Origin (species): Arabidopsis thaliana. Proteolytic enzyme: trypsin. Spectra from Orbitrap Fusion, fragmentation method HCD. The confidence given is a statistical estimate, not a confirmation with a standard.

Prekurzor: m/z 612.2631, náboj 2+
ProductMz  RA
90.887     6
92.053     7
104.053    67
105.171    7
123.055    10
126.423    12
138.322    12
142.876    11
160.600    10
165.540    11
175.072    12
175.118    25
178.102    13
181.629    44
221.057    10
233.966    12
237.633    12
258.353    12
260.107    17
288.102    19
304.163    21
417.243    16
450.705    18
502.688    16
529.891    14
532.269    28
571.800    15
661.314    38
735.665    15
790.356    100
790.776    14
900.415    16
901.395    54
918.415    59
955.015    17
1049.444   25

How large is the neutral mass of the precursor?
Taking the proton mass 1.00728 off the m/z and then multiplying by 2 gives 1222.512 Da.

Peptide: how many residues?
Residues: 10.

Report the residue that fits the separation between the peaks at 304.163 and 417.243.
The spacing of 113.080 matches leucine or isoleucine (L/I), whose residue mass is 113.084.

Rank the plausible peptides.
SSMQEEDLER [99%]

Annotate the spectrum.
y1 = 175.118; y2 = 304.163; y3 = 417.243; y4 = 532.269; y5 = 661.314; y6 = 790.356; y7 = 918.415; y8 = 1049.444; b2 = 175.072; y7-18 = 900.415; y7-17 = 901.395; y7-18^2+ = 450.705; b3-18 = 288.102; internal-MQ = 260.107; imm(M) = 104.053

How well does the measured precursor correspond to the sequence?
That is an error of -1.6 ppm, since the calculated m/z is 612.2641.

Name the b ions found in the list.
b2.

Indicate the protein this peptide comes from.
Small ribosomal subunit protein uS4m (RPS4, Q31708), residues 222 to 231; the same sequence is also encoded elsewhere (other genes: 1).